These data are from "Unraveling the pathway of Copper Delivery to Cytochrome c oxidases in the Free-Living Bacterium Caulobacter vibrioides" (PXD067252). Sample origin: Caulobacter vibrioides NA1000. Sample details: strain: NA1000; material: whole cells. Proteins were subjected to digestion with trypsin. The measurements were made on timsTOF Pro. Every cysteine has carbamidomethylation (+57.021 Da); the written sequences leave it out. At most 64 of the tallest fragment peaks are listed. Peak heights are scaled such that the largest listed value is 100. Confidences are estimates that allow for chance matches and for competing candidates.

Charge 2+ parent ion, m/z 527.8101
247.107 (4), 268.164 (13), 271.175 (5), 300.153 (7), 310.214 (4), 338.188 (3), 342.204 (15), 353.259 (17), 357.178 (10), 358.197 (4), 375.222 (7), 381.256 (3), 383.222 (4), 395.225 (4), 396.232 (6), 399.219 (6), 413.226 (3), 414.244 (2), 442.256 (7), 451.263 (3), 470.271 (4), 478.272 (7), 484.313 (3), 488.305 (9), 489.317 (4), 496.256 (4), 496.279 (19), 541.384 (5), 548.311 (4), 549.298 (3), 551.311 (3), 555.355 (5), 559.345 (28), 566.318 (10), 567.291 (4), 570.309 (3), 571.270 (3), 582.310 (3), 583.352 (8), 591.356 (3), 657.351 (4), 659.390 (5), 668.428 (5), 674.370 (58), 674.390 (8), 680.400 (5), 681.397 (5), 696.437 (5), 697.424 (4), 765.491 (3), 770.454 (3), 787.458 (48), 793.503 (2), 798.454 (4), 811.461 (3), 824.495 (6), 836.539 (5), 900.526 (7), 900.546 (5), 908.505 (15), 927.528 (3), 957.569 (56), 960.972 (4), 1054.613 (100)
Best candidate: PGLIDALLDK
Estimated confidence: 0.99
Calculated monoisotopic mass: 1053.6070 Da
Share of listed intensity explained: 68%
Bond coverage: 8 of 9
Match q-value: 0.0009
Protein: UDP-N-acetylglucosamine 1-carboxyvinyltransferase (murA, B8GZB1)
Observed mass: 1053.606 Da
Order taken from the database: L8-D9
Matched peaks:
b(3)	268.164
y(5)-H2O++	271.175
internal-IDA	300.153
internal-LID	342.204
y(3)-NH3	358.197
y(3)	375.222
b(4)	381.256
y(8)-NH3++	442.256
y(9)-H2O++	470.271
b(5)-H2O	478.272
y(4)	488.305
b(5)	496.279
b(6)-H2O	549.298
y(5)	559.345
y(6)-NH3	657.351
y(6)	674.370
b(7)	680.400
y(7)	787.458
y(8)	900.546
b(9)	908.505
y(9)	957.569
precursor	1054.613